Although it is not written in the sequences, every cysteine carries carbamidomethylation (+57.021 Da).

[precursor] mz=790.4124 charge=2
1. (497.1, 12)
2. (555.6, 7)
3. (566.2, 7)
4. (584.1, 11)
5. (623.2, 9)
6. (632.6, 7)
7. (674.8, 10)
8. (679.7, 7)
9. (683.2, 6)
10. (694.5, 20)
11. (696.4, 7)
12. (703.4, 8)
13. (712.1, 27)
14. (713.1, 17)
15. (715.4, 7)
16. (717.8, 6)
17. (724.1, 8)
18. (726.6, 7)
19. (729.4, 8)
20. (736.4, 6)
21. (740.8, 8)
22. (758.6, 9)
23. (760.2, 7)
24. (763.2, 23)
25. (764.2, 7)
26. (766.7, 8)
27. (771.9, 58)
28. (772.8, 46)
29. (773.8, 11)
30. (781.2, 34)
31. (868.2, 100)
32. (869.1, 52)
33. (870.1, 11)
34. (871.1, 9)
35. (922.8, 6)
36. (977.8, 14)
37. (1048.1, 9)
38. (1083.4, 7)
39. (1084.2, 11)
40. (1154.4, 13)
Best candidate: AQILASQPPDQQQR (90%)
Elemental formula: C66H110N22O23 | Error: -0.7 ppm | Explained intensity: 41% | Bonds covered: 4 of 13 | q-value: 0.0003 | Protein match: Exportin-7/Ran-binding protein 17 TPR repeats domain-containing protein (KP509_31G023600, A0A8T2QW84) | Residues: 881-894 | Organism: Ceratopteris richardii | Observed mass: 1578.810 Da | Order taken from the database: A1-L4, P8-R14
Peaks accounted for:
868.2 y7
869.1 y7 M+1
781.2 parent-18^2
712.1 b7
1154.4 y10
497.1 b5
584.1 b6
1083.4 y9
566.2 b6-18

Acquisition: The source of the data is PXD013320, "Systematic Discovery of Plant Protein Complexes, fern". Sample origin: Ceratopteris richardii. The sample: run type: fraction series; material: frond extract; extract: native extract, size exclusion chromatography. Cleaved with trypsin. The mass spectrometer used for acquisition was Orbitrap Fusion. Low-resolution MS/MS; allow 0.5 m/z on fragment masses.